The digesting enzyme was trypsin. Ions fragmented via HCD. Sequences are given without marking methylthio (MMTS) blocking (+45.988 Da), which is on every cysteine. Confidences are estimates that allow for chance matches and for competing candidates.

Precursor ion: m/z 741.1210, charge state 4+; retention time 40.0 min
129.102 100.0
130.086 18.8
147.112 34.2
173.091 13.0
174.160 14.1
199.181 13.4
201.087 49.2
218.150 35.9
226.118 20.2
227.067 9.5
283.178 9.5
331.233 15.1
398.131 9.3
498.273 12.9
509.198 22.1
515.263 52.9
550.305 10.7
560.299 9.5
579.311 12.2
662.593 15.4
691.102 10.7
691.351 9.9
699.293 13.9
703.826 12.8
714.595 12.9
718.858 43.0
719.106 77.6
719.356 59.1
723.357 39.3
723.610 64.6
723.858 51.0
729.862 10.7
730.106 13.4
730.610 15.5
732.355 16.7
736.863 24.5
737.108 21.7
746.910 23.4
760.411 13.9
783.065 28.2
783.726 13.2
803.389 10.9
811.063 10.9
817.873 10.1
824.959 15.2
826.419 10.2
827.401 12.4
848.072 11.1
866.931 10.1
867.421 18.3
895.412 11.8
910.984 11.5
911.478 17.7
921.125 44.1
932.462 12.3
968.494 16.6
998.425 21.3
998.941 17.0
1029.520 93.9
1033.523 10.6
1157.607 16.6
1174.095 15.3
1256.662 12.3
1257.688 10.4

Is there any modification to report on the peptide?
Yes, it has deamidation on N12.

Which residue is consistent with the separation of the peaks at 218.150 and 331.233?
The observed gap, 113.083, agrees with the residue mass of leucine or isoleucine (L/I), 113.084.

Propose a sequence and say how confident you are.
EDNKKPGKEDGN[Deamidated]GVHVVKPGDTVNDIAK, high

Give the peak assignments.
m/z 129.102: y1-H2O
m/z 130.086: y1-NH3
m/z 147.112: y1
m/z 218.150: y2
m/z 227.067: b2-H2O
m/z 283.178: int KPG
m/z 331.233: y3
m/z 498.273: y14+++
m/z 515.263: y10++
m/z 550.305: y16+++
m/z 560.299: y5
m/z 579.311: y11++
m/z 736.863: parent-NH3++++
m/z 737.108: parent-NH3++++ isotope
m/z 746.910: y14++
m/z 760.411: y7
m/z 783.065: y23+++
m/z 824.959: y16++
m/z 910.984: y18++
m/z 932.462: y9
m/z 968.494: y19++
m/z 1029.520: y10
m/z 1157.607: y11
m/z 1174.095: y23++

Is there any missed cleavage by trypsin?
The sequence shows 2: after K4 and K8.